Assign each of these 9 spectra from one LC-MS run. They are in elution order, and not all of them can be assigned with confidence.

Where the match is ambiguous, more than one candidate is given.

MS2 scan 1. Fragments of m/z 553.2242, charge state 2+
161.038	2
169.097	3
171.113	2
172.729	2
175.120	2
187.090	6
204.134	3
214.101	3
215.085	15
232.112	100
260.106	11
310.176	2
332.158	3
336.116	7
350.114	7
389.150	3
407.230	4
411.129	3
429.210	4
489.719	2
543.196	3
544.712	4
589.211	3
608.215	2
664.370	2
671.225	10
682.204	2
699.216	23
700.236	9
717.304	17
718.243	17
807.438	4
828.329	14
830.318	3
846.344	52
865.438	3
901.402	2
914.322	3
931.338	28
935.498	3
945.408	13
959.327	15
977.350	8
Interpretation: C[Carbamidomethyl]VEQC[Carbamidomethyl]PYK with a sodium ion in place of a proton (+21.982 Da); the site is not settled (confidence 90%)
Explained peaks:
161.038	2	unknown
169.097	3	unknown
171.113	2	unknown
172.729	2	unknown
175.120	2	unknown
187.090	6	unknown
204.134	3	unknown
214.101	3	unknown
215.085	15	unknown
232.112	100	a2
260.106	11	b2
310.176	2	y2
332.158	3	unknown
336.116	7	unknown
350.114	7	unknown
389.150	3	unknown
407.230	4	y3
411.129	3	b3
429.210	4	unknown
489.719	2	unknown
543.196	3	unknown
544.712	4	prec-NH3++
589.211	3	unknown
608.215	2	unknown
664.370	2	unknown
671.225	10	a5
682.204	2	unknown
699.216	23	b5
700.236	9	unknown
717.304	17	unknown
718.243	17	unknown
807.438	4	unknown
828.329	14	y6-H2O
830.318	3	unknown
846.344	52	y6
865.438	3	unknown
901.402	2	unknown
914.322	3	unknown
931.338	28	a7
935.498	3	unknown
945.408	13	y7
959.327	15	b7
977.350	8	unknown

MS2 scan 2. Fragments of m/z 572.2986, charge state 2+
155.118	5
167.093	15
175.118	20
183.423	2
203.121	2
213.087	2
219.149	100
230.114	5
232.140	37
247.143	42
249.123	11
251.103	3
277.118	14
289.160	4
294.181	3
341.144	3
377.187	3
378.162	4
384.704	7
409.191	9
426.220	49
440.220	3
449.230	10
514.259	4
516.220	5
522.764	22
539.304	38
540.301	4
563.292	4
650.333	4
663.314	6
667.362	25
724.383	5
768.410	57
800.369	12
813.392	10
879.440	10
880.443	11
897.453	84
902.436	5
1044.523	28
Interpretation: VFETQIH[Carbamidomethyl]GR (confidence 75%)
Explained peaks:
155.118	5	unknown
167.093	15	unknown
175.118	20	y1
183.423	2	unknown
203.121	2	unknown
213.087	2	unknown
219.149	100	a2
230.114	5	TQ internal
232.140	37	y2
247.143	42	b2
249.123	11	FE-CO internal
251.103	3	unknown
277.118	14	FE internal
289.160	4	unknown
294.181	3	unknown
341.144	3	unknown
377.187	3	unknown
378.162	4	FET internal
384.704	7	unknown
409.191	9	y3-NH3
426.220	49	y3
440.220	3	y7-H2O++
449.230	10	y7++
514.259	4	unknown
516.220	5	unknown
522.764	22	y8++
539.304	38	y4
540.301	4	unknown
563.292	4	prec-H2O++
650.333	4	y5-NH3
663.314	6	unknown
667.362	25	y5
724.383	5	unknown
768.410	57	y6
800.369	12	unknown
813.392	10	unknown
879.440	10	y7-H2O
880.443	11	y7-H2O isotope
897.453	84	y7
902.436	5	unknown
1044.523	28	y8

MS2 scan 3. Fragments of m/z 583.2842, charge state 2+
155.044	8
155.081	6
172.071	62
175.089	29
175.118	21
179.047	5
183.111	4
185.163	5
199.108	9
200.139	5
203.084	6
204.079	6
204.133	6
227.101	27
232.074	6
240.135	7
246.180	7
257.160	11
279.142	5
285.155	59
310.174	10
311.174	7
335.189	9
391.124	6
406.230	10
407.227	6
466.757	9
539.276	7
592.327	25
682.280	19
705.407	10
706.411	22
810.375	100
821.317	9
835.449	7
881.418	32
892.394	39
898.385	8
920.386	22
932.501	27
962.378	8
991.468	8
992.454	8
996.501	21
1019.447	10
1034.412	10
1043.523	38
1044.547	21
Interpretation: GNLAPEGC[Carbamidomethyl]VVK plus a sodium ion in place of a proton (+21.982 Da), site not determined (confidence 90%)
Explained peaks:
155.044	8	b2-NH3
155.081	6	unknown
172.071	62	b2
175.089	29	unknown
175.118	21	unknown
179.047	5	unknown
183.111	4	unknown
185.163	5	unknown
199.108	9	unknown
200.139	5	unknown
203.084	6	unknown
204.079	6	unknown
204.133	6	unknown
227.101	27	unknown
232.074	6	unknown
240.135	7	unknown
246.180	7	y2
257.160	11	a3
279.142	5	unknown
285.155	59	b3
310.174	10	unknown
311.174	7	unknown
335.189	9	unknown
391.124	6	unknown
406.230	10	unknown
407.227	6	unknown
466.757	9	unknown
539.276	7	unknown
592.327	25	unknown
682.280	19	unknown
705.407	10	unknown
706.411	22	unknown
810.375	100	y7
821.317	9	b8
835.449	7	unknown
881.418	32	y8
892.394	39	a9
898.385	8	unknown
920.386	22	b9
932.501	27	unknown
962.378	8	unknown
991.468	8	unknown
992.454	8	unknown
996.501	21	unknown
1019.447	10	b10
1034.412	10	unknown
1043.523	38	unknown
1044.547	21	unknown

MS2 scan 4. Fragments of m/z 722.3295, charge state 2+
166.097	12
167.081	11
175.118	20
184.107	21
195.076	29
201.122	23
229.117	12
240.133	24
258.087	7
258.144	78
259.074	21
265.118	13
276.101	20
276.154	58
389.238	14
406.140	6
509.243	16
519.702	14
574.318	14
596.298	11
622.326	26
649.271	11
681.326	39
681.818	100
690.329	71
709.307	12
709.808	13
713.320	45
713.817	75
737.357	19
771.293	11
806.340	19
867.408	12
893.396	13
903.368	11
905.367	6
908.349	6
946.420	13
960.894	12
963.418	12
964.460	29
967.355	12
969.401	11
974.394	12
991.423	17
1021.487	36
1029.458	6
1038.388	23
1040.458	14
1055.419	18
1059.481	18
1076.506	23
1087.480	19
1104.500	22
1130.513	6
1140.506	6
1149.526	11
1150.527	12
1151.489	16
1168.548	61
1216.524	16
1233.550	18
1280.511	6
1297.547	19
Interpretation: QM[Oxidation]FGPGVDNAIEK + a sodium ion in place of a proton (+21.982 Da) (site open) (confidence 90%)
Explained peaks:
166.097	12	unknown
167.081	11	unknown
175.118	20	unknown
184.107	21	unknown
195.076	29	unknown
201.122	23	unknown
229.117	12	unknown
240.133	24	unknown
258.087	7	b2-H2O
258.144	78	y2-H2O
259.074	21	b2-NH3
265.118	13	unknown
276.101	20	b2
276.154	58	y2
389.238	14	y3
406.140	6	b3-NH3
509.243	16	unknown
519.702	14	unknown
574.318	14	y5
596.298	11	unknown
622.326	26	unknown
649.271	11	unknown
681.326	39	unknown
681.818	100	unknown
690.329	71	prec-CH4SO++
709.307	12	unknown
709.808	13	unknown
713.320	45	prec-H2O++
713.817	75	prec-NH3++
737.357	19	unknown
771.293	11	unknown
806.340	19	b8-CH4SO
867.408	12	y8
893.396	13	unknown
903.368	11	unknown
905.367	6	unknown
908.349	6	unknown
946.420	13	unknown
960.894	12	unknown
963.418	12	unknown
964.460	29	y9
967.355	12	b9-NH3
969.401	11	unknown
974.394	12	unknown
991.423	17	b10-CH4SO
1021.487	36	y10
1029.458	6	unknown
1038.388	23	b10-NH3
1040.458	14	unknown
1055.419	18	b10
1059.481	18	unknown
1076.506	23	unknown
1087.480	19	unknown
1104.500	22	b11-CH4SO
1130.513	6	unknown
1140.506	6	unknown
1149.526	11	unknown
1150.527	12	unknown
1151.489	16	b11-NH3
1168.548	61	y11
1216.524	16	unknown
1233.550	18	b12-CH4SO
1280.511	6	b12-NH3
1297.547	19	b12

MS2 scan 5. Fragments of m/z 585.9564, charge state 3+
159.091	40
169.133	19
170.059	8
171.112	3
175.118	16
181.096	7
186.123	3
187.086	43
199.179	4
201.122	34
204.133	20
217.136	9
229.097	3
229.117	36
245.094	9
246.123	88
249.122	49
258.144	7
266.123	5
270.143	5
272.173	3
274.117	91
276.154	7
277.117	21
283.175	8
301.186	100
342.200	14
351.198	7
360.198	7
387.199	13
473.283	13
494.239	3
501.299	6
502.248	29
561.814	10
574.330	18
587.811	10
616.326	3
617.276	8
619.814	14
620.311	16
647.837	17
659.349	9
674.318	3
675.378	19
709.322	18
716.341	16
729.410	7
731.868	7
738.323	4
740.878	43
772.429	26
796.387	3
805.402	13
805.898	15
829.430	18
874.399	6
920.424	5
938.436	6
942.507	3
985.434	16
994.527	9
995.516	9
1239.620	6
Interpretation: SWLMPM[Oxidation]HQLDSLPGK (confidence 75%)
Explained peaks:
159.091	40	imm. W
169.133	19	unknown
170.059	8	unknown
171.112	3	unknown
175.118	16	unknown
181.096	7	unknown
186.123	3	y2-H2O
187.086	43	unknown
199.179	4	unknown
201.122	34	unknown
204.133	20	y2
217.136	9	unknown
229.097	3	unknown
229.117	36	unknown
245.094	9	unknown
246.123	88	a2
249.122	49	unknown
258.144	7	unknown
266.123	5	unknown
270.143	5	unknown
272.173	3	unknown
274.117	91	b2
276.154	7	unknown
277.117	21	unknown
283.175	8	y3-H2O
301.186	100	y3
342.200	14	unknown
351.198	7	unknown
360.198	7	unknown
387.199	13	b3
473.283	13	unknown
494.239	3	unknown
501.299	6	y5
502.248	29	unknown
561.814	10	unknown
574.330	18	unknown
587.811	10	y11-CH4SO++
616.326	3	y6
617.276	8	unknown
619.814	14	y11++
620.311	16	y11++ isotope
647.837	17	unknown
659.349	9	unknown
674.318	3	unknown
675.378	19	unknown
709.322	18	unknown
716.341	16	unknown
729.410	7	y7
731.868	7	unknown
738.323	4	PM[Oxidation]HQLD internal
740.878	43	unknown
772.429	26	unknown
796.387	3	unknown
805.402	13	unknown
805.898	15	unknown
829.430	18	unknown
874.399	6	unknown
920.424	5	unknown
938.436	6	unknown
942.507	3	unknown
985.434	16	unknown
994.527	9	y9
995.516	9	unknown
1239.620	6	unknown

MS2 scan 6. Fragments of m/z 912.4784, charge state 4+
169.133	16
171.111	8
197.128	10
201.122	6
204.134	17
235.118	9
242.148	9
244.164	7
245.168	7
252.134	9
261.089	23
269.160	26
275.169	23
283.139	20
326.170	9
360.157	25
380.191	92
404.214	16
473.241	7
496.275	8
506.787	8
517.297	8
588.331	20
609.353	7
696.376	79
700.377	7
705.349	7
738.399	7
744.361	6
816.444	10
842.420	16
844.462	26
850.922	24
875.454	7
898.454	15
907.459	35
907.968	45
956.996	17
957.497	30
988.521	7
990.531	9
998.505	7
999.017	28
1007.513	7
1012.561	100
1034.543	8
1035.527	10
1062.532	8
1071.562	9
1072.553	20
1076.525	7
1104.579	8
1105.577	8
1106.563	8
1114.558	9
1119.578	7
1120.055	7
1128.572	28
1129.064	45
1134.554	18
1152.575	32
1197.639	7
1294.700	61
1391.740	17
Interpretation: no peptide assigned

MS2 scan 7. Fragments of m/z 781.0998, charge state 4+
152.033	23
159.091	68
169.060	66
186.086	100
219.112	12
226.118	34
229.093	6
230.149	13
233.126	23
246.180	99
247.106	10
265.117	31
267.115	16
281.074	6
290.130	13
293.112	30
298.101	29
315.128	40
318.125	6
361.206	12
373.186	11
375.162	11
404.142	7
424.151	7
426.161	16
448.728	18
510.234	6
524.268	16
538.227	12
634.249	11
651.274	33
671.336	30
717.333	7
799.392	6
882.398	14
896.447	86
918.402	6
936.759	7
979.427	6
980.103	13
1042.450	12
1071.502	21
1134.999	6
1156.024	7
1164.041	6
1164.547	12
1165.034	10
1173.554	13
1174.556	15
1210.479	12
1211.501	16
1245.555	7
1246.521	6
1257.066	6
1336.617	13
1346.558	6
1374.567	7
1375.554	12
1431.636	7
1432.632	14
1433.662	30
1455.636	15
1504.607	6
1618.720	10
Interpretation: GQEYMWWNNVETKPYGGYPQFYDVK + a sodium ion in place of a proton (+21.982 Da) (site open) (confidence 90%)
Explained peaks:
152.033	23	unknown
159.091	68	imm. W
169.060	66	b2-NH3
186.086	100	b2
219.112	12	unknown
226.118	34	PQ internal
229.093	6	NN internal
230.149	13	TK internal
233.126	23	unknown
246.180	99	y2
247.106	10	unknown
265.117	31	EY-CO internal
267.115	16	unknown
281.074	6	unknown
290.130	13	MW-CO internal
293.112	30	EY internal
298.101	29	b3-NH3
315.128	40	b3
318.125	6	MW internal
361.206	12	y3
373.186	11	PQF internal
375.162	11	PYGG internal
404.142	7	unknown
424.151	7	EYM internal
426.161	16	FYD internal
448.728	18	y7++
510.234	6	unknown
524.268	16	y4
538.227	12	PYGGY internal
634.249	11	unknown
651.274	33	PQFYD internal
671.336	30	y5
717.333	7	y12++
799.392	6	y6
882.398	14	unknown
896.447	86	y7
918.402	6	unknown
936.759	7	unknown
979.427	6	y23+++
980.103	13	unknown
1042.450	12	unknown
1071.502	21	unknown
1134.999	6	unknown
1156.024	7	unknown
1164.041	6	y19++
1164.547	12	y19++ isotope
1165.034	10	unknown
1173.554	13	y10
1174.556	15	y10 isotope
1210.479	12	unknown
1211.501	16	unknown
1245.555	7	unknown
1246.521	6	unknown
1257.066	6	y20++
1336.617	13	y11
1346.558	6	unknown
1374.567	7	unknown
1375.554	12	unknown
1431.636	7	unknown
1432.632	14	unknown
1433.662	30	y12
1455.636	15	unknown
1504.607	6	unknown
1618.720	10	unknown

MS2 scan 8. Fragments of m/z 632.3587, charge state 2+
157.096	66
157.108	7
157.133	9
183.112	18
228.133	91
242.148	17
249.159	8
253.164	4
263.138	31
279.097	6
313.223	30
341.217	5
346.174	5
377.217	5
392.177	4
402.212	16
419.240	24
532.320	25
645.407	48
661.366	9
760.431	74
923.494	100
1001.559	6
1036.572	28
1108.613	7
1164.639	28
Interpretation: VGALYDLLRPF (confidence 99%)
Elemental formula: C61H94N14O15
Matched intensity: 88%
Explained peaks:
157.096	66	b2
157.108	7	unknown
157.133	9	unknown
183.112	18	unknown
228.133	91	b3
242.148	17	GAL internal
249.159	8	unknown
253.164	4	unknown
263.138	31	y2
279.097	6	YD internal
313.223	30	a4
341.217	5	b4
346.174	5	unknown
377.217	5	unknown
392.177	4	LYD internal
402.212	16	y3-NH3
419.240	24	y3
532.320	25	y4
645.407	48	y5
661.366	9	unknown
760.431	74	y6
923.494	100	y7
1001.559	6	unknown
1036.572	28	y8
1108.613	7	unknown
1164.639	28	y10

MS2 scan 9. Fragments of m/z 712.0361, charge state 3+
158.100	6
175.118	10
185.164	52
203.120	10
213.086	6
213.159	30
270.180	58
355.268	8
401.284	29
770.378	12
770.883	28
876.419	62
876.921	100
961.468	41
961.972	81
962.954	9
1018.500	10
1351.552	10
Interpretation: VIGLPDWYIEQGPQDLLR and a sodium ion in place of a proton (+21.982 Da), position not fixed by the fragments (confidence 25%) / VLGLPDWYIEQGPQDLLR with a sodium ion in place of a proton (+21.982 Da); the site is not settled (confidence 15%)
The sequence fits with Ile and with Leu.
Explained peaks for the leading candidate:
158.100	6	unknown
175.118	10	y1
185.164	52	a2
203.120	10	unknown
213.086	6	PD internal
213.159	30	b2
270.180	58	b3
355.268	8	unknown
401.284	29	y3
770.378	12	y12++
770.883	28	unknown
876.419	62	y14++
876.921	100	y14++ isotope
961.468	41	y16++
961.972	81	y16++ isotope
962.954	9	unknown
1018.500	10	unknown
1351.552	10	unknown

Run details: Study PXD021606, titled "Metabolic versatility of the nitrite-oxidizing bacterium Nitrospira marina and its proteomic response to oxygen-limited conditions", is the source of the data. The material is from Nitrospira marina Nb-295. Sample conditions: strain: Nb-295; material: cells. Protease: trypsin. Instrument of acquisition: Q Exactive.